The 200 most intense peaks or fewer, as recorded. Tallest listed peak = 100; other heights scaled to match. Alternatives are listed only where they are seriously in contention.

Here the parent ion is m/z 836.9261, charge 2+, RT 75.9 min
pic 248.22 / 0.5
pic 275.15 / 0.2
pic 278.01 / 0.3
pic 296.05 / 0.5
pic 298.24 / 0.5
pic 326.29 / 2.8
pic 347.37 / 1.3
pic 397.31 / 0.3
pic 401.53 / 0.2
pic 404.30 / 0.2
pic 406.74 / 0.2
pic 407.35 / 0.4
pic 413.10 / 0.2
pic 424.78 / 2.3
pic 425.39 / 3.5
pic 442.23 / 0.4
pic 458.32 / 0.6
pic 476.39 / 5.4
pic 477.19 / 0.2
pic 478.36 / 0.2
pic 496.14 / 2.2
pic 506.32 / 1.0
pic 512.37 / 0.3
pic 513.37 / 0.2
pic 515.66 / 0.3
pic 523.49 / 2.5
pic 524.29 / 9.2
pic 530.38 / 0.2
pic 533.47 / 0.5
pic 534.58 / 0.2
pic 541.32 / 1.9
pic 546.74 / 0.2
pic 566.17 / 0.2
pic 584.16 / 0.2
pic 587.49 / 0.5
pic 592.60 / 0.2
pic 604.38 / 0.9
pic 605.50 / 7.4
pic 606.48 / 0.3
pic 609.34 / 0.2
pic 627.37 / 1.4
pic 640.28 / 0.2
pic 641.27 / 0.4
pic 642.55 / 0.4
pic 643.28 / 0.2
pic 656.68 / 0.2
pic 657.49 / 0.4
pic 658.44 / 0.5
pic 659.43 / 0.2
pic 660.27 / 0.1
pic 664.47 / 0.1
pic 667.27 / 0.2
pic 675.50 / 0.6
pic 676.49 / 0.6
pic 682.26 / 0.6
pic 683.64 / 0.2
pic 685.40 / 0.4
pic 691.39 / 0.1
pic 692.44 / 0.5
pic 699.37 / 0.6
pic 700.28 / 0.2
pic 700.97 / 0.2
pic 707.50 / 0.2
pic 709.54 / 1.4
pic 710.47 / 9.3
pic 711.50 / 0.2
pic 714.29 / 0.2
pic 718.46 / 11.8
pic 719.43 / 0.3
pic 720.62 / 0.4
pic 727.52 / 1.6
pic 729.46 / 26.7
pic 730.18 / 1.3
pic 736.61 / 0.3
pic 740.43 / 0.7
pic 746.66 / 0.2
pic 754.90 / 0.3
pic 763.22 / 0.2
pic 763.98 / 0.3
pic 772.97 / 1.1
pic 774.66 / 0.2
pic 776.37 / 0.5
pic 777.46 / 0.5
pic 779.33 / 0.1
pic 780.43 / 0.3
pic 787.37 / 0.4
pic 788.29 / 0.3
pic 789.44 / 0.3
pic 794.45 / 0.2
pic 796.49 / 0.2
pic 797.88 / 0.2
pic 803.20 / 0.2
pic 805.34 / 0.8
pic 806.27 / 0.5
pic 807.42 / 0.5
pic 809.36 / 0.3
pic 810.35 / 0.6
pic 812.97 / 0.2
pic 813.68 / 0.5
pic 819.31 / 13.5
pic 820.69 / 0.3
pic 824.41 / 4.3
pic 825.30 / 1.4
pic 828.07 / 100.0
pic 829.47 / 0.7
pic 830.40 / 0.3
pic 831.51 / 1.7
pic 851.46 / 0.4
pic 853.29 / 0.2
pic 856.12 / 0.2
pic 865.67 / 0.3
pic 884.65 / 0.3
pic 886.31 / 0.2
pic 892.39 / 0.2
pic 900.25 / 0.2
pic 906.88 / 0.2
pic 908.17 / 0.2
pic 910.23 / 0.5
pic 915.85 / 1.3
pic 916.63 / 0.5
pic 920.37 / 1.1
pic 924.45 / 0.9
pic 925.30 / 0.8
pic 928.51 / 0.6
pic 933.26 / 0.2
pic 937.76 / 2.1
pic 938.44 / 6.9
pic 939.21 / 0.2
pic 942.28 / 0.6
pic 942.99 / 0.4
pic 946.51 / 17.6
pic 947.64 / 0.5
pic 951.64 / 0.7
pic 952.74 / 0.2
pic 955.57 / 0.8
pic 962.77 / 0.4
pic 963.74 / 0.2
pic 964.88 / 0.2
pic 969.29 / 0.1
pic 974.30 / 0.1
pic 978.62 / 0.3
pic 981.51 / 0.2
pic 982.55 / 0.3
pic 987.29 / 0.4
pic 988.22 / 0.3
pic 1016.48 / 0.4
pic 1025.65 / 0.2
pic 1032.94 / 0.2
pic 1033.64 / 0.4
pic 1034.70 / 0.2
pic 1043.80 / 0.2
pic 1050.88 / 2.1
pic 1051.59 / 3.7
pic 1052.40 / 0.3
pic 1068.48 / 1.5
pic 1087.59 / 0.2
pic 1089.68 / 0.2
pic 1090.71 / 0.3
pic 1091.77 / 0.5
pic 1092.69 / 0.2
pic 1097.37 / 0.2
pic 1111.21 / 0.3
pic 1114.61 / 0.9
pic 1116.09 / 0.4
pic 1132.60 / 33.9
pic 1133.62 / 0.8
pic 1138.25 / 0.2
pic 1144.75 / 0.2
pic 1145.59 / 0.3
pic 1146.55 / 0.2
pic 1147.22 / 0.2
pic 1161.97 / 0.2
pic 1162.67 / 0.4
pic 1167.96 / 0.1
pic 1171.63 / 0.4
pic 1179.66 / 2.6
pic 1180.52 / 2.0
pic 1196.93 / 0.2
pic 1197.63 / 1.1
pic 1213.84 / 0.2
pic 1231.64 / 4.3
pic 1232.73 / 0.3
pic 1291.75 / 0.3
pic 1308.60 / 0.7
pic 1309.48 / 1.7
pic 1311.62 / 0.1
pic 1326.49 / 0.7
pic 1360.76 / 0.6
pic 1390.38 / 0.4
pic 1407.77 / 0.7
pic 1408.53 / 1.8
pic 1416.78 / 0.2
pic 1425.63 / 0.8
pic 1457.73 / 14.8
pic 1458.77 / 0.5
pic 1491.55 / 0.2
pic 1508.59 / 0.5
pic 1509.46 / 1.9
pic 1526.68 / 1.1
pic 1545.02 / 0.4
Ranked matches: {"QSPEVWDILEEVTK": "99%"}
PTMs: none
Calculated mass: 1671.8356 Da
Explained intensity: 72%
Bond coverage: 7 of 13
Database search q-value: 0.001
Measured neutral mass: 1671.838 Da
Residues the ladder does not order: Q1-S2, P3-E4, D7-I8, E11-K14
Interpreted peaks:
mz,ion
476.39,y4
605.50,y5
718.46,y6
946.51,y8
1132.60,y9
1231.64,y10
1457.73,y12
729.46,y12++
425.39,b4-NH3
524.29,b5-NH3
710.47,b6-NH3
824.41,b7-H2O
938.44,b8-NH3
1051.59,b9-NH3
1179.66,b10-H2O
828.07,precursor-H2O++
477.19,y4 13C
606.48,y5 13C
711.50,b6-NH3 13C
719.43,y6 13C
825.30,b7-H2O 13C
947.64,y8 13C
1052.40,b9-NH3 13C
1133.62,y9 13C
1232.73,y10 13C
1458.77,y12 13C

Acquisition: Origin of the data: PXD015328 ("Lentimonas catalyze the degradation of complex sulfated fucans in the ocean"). The study examines how the marine verrucomicrobium Lentimonas sp. CC4 degrades complex sulfated fucans from brown algae using a large plasmid carrying many glycoside hydrolases and sulfatases. Proteomes were compared across cultures grown in minimal medium on different carbon sources (iota-carrageenan, galactose, fucose, and sulfated fucans from two algae), in triplicate. Conditions of this sample: organism: Lentimonas sp; material: cells; extract: soluble proteins, in-gel tryptic digest. The protease here was trypsin. Fragmentation by CID; spectra measured on LTQ Orbitrap. Expect fragment mass errors of up to 0.5 m/z.